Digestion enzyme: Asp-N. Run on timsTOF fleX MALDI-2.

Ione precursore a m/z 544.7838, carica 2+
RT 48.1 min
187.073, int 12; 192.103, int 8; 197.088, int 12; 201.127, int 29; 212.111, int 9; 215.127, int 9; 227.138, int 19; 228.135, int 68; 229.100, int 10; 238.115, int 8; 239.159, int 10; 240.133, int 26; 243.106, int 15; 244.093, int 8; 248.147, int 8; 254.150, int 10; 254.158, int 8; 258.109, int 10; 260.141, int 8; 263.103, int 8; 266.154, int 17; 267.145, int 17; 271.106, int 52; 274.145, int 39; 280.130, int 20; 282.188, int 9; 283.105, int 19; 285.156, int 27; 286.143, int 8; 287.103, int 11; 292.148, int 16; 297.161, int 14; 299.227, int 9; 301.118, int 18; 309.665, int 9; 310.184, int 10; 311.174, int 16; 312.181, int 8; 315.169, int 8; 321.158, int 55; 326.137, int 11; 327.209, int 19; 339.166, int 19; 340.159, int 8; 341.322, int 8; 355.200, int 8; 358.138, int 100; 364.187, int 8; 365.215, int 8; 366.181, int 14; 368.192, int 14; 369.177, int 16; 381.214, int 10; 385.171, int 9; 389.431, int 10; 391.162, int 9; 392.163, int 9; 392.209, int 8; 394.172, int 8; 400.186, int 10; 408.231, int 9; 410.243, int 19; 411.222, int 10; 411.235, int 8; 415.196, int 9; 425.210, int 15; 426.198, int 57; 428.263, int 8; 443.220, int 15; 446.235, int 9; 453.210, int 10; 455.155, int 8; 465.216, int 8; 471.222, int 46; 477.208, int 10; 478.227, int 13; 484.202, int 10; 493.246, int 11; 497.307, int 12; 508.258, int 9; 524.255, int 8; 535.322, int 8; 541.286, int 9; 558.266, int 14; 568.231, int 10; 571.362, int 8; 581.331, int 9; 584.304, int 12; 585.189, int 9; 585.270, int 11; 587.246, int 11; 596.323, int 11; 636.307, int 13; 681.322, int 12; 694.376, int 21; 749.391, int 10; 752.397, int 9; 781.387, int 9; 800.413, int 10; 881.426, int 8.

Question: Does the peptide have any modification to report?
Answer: None to report.

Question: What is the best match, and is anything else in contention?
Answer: DANGILNVTAT - 99%

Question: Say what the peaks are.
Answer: 292.148 [y3 +TAT]; 187.073 [b2 +DA]; 301.118 [b3 +N]; 358.138 [b4 +G]; 471.222 [b5 +I]; 584.304 [b6 +L]; 274.145 [y3-H2O]; 283.105 [b3-H2O]; 453.210 [b5-H2O]; 681.322 [b7-NH3]; 881.426 [b9-NH3]

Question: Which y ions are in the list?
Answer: y3.